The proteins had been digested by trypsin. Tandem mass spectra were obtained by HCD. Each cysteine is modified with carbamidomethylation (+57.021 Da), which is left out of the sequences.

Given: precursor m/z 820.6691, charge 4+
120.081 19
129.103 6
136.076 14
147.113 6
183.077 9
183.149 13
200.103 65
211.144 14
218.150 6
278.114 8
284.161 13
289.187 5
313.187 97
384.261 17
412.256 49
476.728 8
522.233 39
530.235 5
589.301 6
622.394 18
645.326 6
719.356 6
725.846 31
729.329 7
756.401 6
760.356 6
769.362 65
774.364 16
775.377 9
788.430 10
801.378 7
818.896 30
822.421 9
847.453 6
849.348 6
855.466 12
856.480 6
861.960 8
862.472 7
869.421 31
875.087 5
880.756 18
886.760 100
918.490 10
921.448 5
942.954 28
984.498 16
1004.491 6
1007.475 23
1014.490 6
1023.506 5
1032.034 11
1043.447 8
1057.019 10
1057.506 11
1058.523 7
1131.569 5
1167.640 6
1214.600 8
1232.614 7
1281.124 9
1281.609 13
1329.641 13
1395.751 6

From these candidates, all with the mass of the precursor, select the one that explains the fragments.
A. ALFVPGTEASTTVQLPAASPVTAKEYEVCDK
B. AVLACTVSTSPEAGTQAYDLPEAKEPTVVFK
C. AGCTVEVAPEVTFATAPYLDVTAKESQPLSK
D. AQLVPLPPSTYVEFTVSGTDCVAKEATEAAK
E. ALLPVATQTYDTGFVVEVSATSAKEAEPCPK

Which one? D, AQLVPLPPSTYVEFTVSGTDCVAKEATEAAK. Matches among the b and y ions: 2 for A, 1 for B, 2 for C, 22 for D and 1 for E.

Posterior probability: 0.99
Matched peaks:
m/z 886.760: y25^3
m/z 313.187: b3
m/z 769.362: y15^2
m/z 200.103: b2
m/z 412.256: b4
m/z 725.846: y14^2
m/z 869.421: y17^2
m/z 818.896: y16^2
m/z 942.954: y18^2
m/z 1007.475: y19^2
m/z 120.081: F immonium
m/z 622.394: b6
m/z 384.261: a4
m/z 211.144: internal PL
m/z 136.076: Y immonium
m/z 183.149: internal PL-CO
m/z 1329.641: y25^2
m/z 1057.019: y20^2
m/z 918.490: y9
m/z 183.077: b2-NH3
m/z 847.453: y8
m/z 760.356: y15-H2O^2
m/z 129.103: y1-H2O
m/z 1167.640: b11
m/z 589.301: y11^2
m/z 147.113: y1
m/z 645.326: internal PPSTYV
m/z 719.356: y7
m/z 218.150: y2
m/z 1395.751: b13
m/z 289.187: y3